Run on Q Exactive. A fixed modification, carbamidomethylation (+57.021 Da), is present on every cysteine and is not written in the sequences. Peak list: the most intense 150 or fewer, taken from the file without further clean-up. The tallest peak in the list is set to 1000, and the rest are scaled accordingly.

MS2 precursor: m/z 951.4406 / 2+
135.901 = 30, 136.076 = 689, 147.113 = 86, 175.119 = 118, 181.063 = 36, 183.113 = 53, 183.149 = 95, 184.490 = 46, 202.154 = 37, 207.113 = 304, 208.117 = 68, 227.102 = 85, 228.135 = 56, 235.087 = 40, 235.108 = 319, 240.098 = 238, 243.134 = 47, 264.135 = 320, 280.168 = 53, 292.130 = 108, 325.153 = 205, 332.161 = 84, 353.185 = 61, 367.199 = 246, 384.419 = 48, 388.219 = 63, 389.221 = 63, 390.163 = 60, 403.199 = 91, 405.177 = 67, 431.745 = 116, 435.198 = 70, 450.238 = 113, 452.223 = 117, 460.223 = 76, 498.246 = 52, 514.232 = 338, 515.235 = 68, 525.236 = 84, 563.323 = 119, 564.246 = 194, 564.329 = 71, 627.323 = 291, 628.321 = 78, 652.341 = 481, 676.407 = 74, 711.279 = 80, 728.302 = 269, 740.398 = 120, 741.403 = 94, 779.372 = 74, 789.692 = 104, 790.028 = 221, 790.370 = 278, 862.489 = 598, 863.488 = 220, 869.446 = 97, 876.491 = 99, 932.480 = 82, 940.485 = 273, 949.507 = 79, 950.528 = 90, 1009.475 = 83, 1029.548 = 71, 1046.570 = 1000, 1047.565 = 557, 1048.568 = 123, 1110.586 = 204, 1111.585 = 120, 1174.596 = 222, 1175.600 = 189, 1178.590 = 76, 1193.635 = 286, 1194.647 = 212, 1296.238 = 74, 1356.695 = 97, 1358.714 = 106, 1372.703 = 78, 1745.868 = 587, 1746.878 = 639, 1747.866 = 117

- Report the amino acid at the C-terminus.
  It is lysine (K).

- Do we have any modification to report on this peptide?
  Yes, cyclisation to pyroglutamate on the N-terminus, oxidation on M6 and oxidation on M13.

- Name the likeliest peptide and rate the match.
  [-17.0265]-QQLNNM[+15.9949]SFAEIIM[+15.9949]GYK [0.99]

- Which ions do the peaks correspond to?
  [(147.113, "y1"), (367.199, "y3"), (514.232, "y4"), (627.323, "y5"), (740.398, "y6"), (869.446, "y7"), (940.485, "y8"), (1174.596, "y10"), (240.098, "b2"), (353.185, "b3"), (728.302, "b6"), (450.238, "y4-CH4SO"), (563.323, "y5-CH4SO"), (676.407, "y6-CH4SO"), (876.491, "y8-CH4SO"), (1110.586, "y10-CH4SO"), (564.246, "b5-NH3"), (711.279, "b6-NH3"), (136.076, "imm Y"), (515.235, "y4+i"), (564.329, "y5-CH4SO+i"), (628.321, "y5+i"), (741.403, "y6+i"), (1111.585, "y10-CH4SO+i"), (1175.600, "y10+i")]

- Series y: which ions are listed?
  y1, y3, y4, y5, y6, y7, y8 and y10.

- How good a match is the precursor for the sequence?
  Since the calculated m/z is 951.4422, the error works out to -1.7 ppm.